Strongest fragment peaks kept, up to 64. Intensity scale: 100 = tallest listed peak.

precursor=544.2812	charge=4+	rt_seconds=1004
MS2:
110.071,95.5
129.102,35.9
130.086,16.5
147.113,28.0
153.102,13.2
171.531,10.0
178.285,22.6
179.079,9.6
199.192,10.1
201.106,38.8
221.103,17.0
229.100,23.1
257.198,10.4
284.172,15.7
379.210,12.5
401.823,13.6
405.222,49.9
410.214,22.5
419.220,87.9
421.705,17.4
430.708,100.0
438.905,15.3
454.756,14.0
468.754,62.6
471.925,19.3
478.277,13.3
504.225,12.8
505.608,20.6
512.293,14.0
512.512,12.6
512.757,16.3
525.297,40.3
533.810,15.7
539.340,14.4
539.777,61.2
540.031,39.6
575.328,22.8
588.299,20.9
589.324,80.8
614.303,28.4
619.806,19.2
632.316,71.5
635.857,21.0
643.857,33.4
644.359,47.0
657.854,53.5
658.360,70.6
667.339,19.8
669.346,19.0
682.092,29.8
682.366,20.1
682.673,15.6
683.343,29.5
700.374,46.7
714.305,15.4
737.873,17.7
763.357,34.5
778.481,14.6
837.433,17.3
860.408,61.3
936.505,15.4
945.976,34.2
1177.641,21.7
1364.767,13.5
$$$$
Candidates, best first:
- GRINATSHVIQHPMYGAGHK: confident, 99%
Modified residues: none; Formula: C94H148N32O26S; Precursor error: -0.3 ppm; Bond coverage: 12 of 19; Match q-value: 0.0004; Source protein: Dual E2 ubiquitin-conjugating enzyme/E3 ubiquitin-protein ligase BIRC6 (BIRC6, Q9NR09); Location: 3835-3854
Assignments:
110.071 → H immonium
129.102 → y1-H2O
130.086 → y1-NH3
147.113 → y1
201.106 → PM-CO internal
229.100 → PM internal
284.172 → y2
379.210 → IQH internal
410.214 → b8-H2O^2
419.220 → b8^2
430.708 → y8^2
438.905 → b12^3
468.754 → b9^2
478.277 → HVIQ internal
512.293 → b5
525.297 → b10^2
539.777 → prec-H2O^4
540.031 → prec-NH3^4
588.299 → b16^3
589.324 → b11^2
619.806 → y11^2
632.316 → y6
657.854 → b12^2
658.360 → b12^2+i
669.346 → y12^2
682.366 → b7-H2O
683.343 → b7-NH3
700.374 → b7
737.873 → y13^2
763.357 → y7
837.433 → b8
860.408 → y8
936.505 → b9
945.976 → b18^2
1177.641 → b11

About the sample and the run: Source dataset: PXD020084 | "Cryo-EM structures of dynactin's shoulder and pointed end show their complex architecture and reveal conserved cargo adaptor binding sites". This one is from Homo sapiens. Sample conditions: run type: fraction series; material: purified dynactin complex from brain; treatment: BS3 crosslinking; dose: 1.5 mM BS3; time: 2 hours crosslinking at 4 °C; extract: peptide size exclusion crosslink enrichment; fraction: SEC fraction 10. The proteins were cleaved with trypsin. The mass spectrometer used for acquisition was Orbitrap Fusion Lumos.